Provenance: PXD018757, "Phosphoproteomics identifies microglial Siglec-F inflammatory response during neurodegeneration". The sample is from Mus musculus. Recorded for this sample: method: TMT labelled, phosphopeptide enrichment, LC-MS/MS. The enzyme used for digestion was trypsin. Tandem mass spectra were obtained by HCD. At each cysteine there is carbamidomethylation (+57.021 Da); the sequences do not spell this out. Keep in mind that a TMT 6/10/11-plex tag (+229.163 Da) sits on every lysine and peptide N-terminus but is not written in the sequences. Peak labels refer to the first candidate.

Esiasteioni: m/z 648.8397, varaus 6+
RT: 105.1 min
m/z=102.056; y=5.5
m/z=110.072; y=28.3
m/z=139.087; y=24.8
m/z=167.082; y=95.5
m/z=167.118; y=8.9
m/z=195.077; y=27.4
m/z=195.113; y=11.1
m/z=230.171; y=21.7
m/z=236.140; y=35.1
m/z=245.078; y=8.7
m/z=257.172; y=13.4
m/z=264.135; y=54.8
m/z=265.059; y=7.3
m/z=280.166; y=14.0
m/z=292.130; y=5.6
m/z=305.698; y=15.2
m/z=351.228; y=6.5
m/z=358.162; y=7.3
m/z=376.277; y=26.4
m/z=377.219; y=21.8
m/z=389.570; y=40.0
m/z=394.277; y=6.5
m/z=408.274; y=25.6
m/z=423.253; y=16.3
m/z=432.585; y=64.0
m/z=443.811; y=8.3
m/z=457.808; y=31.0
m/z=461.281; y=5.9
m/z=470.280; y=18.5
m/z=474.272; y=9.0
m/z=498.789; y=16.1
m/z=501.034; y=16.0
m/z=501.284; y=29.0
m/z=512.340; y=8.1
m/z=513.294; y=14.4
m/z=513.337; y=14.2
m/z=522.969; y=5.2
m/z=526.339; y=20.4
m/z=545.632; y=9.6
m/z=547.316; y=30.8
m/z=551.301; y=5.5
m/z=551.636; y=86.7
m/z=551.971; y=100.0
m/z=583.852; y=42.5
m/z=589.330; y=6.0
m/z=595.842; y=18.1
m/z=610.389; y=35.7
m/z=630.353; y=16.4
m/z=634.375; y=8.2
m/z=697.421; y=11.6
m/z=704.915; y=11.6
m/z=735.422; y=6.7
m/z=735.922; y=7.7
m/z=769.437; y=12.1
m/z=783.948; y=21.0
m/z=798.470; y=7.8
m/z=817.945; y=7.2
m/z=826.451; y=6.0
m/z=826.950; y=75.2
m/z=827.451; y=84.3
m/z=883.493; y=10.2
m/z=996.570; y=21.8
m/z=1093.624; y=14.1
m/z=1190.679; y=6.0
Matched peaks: 376.277 [y1 +K] | 513.337 [y2 +H] | 257.172 [y2++] | 610.389 [y3 +P] | 305.698 [y3++] | 697.421 [y4 +S] | 798.470 [y5 +T] | 996.570 [y7 +PT] | 498.789 [y7++] | 1093.624 [y8 +P] | 547.316 [y8++] | 1190.679 [y9 +P] | 595.842 [y9++] | 408.274 [b3++ +VKE] | 457.808 [b4++ +V] | 526.339 [b5++ +H] | 351.228 [b5+++] | 583.852 [b6++ +D] | 389.570 [b6+++] | 432.585 [b7+++ +E] | 704.915 [b8++ +L] | 470.280 [b8+++] | 769.437 [b9++ +E] | 513.294 [b9+++] | 826.950 [b10++ +D] | 551.636 [b10+++] | 883.493 [b11++ +L] | 589.330 [b11+++] | 630.353 [y10-H3PO4++] | 735.422 [y12-H3PO4++] | 783.948 [y13-H3PO4++] | 817.945 [b10-H2O++] | 167.118 [internal PP-CO] | 195.113 [internal PP] | 245.078 [internal DE] | 265.059 [internal PS[Phospho]] | 358.162 [internal DEL] | 102.056 [imm(E)] | 110.072 [imm(H)] | 230.171 [cleaved tag] | 551.971 [b10+++ isotope] | 735.922 [y12-H3PO4++ isotope] | 827.451 [b10++ isotope]
Sequences that fit: {"VKEVHDELEDLPS[Phospho]PPPPLS[Phospho]PPPTTSPHK": "99%"}
PTMs: phosphorylation on S13 and phosphorylation on S19; Monoisotopic mass: 3886.9768 Da; Matched intensity: 72%; Bond coverage: 17 of 27; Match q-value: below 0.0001; Residues whose order the peaks leave open: V1-E3, P12-S19, P22-T23